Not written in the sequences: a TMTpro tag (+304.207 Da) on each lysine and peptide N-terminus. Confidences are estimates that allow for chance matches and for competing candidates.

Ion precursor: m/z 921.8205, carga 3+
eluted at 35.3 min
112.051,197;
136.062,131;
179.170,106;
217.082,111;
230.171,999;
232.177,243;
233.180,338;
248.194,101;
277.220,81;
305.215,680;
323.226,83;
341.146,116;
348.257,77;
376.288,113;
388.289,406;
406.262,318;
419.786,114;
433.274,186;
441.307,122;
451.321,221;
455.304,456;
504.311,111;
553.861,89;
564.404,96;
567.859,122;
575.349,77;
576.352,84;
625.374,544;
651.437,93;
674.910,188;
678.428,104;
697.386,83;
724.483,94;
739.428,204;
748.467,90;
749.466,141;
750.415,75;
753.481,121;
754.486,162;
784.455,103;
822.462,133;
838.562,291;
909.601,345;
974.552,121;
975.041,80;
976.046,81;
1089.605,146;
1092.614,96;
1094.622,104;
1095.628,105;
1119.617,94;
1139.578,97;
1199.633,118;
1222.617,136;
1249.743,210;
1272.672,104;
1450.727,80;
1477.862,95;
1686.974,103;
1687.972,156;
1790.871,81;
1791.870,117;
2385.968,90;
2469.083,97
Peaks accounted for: 305.22 (intact tag) | 625.37 (b6^2+) | 455.30 (b3^2+) | 909.60 (b3) | 406.26 (b1) | 838.56 (b2) | 1249.74 (b6) | 739.43 (b8^2+) | 674.91 (b7^2+) | 1222.62 (y8-CH4SO) | 567.86 (b5^2+) | 1791.87 (y13-CH4SO iso1) | 341.15 (int(PQD)) | 419.79 (b2^2+) | 217.08 (y2-H2O) | 1139.58 (y7) | 1477.86 (b8) | 1790.87 (y13-CH4SO) | 1450.73 (y10-CH4SO)
Peptide candidates:
* TKAPQDVEM(+15.99)KDLEDES (very strong, 99%)
PTMs: oxidation on M9 | Molecular formula: C99[13C]21H198N22[15N]6O42S | Mass error: -2.5 ppm | Share of listed intensity explained: 40% | Backbone bonds with an ion: 8 of 15 | Source protein: Uncharacterized protein C11orf98 (C11orf98, E9PRG8) | Taxon: Homo sapiens | Measured neutral mass: 2762.440 Da

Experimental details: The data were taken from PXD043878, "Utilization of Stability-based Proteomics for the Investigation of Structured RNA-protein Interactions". Source organism: Homo sapiens. Recorded for this sample: strain: LNCaP; material: nuclear lysate. Proteolysis was carried out with trypsin. The instrument was Orbitrap Exploris 480, and the fragmentation method was HCD.